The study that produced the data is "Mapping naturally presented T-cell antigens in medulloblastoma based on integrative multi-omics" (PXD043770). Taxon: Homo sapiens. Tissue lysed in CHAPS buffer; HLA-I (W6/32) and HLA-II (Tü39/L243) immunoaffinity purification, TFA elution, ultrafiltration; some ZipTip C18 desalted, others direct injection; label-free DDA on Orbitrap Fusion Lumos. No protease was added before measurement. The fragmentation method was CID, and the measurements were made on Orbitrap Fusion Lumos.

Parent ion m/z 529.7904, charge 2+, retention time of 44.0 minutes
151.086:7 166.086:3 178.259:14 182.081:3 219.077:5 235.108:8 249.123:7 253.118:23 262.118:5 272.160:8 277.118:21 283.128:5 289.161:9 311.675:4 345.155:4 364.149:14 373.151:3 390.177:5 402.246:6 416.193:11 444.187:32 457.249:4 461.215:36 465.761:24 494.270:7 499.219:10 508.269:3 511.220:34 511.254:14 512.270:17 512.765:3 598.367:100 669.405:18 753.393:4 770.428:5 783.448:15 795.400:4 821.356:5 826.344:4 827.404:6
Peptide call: GAFNAPVINR
Confidence in the match: high, 99%
Modifications: none | Molecular formula: C47H75N15O13 | Calculated mass: 1057.5669 Da | Precursor mass error: -0.6 ppm | Explained intensity: 51% | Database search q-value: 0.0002 | Source protein: cAMP-dependent protein kinase type II-beta regulatory subunit (PRKAR2B, P31323) | Residues: 99-108 | Protein's organism: Homo sapiens | Measured neutral mass: 1057.566 Da | Residues whose order the peaks leave open: G1-A2, P6-V7, N9-R10
Fragment assignments: 262.118 internal FN | 289.161 y2 | 373.151 b4-NH3 | 390.177 b4 | 402.246 y3 | 444.187 b5-NH3 | 457.249 y8-NH3++ | 461.215 b5 | 465.761 y8++ | 598.367 y5 | 669.405 y6 | 753.393 b8-NH3 | 783.448 y7